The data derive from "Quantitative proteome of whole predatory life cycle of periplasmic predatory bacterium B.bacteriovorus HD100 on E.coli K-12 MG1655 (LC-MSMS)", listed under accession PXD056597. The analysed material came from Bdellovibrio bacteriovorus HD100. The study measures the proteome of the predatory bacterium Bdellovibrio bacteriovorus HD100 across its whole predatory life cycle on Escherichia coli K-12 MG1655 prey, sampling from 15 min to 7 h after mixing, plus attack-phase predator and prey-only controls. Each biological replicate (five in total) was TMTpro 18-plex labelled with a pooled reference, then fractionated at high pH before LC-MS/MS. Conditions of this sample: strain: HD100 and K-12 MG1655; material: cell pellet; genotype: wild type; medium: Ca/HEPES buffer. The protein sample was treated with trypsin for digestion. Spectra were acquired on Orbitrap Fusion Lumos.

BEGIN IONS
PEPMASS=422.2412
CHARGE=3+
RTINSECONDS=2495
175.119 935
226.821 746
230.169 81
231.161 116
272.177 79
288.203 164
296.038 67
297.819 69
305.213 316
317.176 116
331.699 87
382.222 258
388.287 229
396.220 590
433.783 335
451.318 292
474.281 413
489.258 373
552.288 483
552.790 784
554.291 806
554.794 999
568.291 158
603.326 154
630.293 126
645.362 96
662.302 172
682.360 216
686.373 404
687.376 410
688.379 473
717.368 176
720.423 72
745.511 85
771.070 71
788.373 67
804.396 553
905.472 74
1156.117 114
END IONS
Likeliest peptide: [+304.2071]-RSGGEWLR 0.99
Molecular formula: C49[13C]7H90N16[15N]2O15
Monoisotopic mass: 1263.7009 Da
Precursor mass error: +0.7 ppm
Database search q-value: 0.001
Source protein: Bdellovibrio beta-sandwich domain-containing protein (Bd2715, Q6MJQ4)
Measured neutral mass: 1263.702 Da
Annotated peaks:
- 175.119: y1
- 288.203: y2
- 474.281: y3
- 603.326: y4
- 717.368: y6
- 804.396: y7
- 231.161: b1^2
- 331.699: b4^2
- 396.220: b5^2
- 489.258: b6^2
- 645.362: b4-NH3
- 305.213: tag ion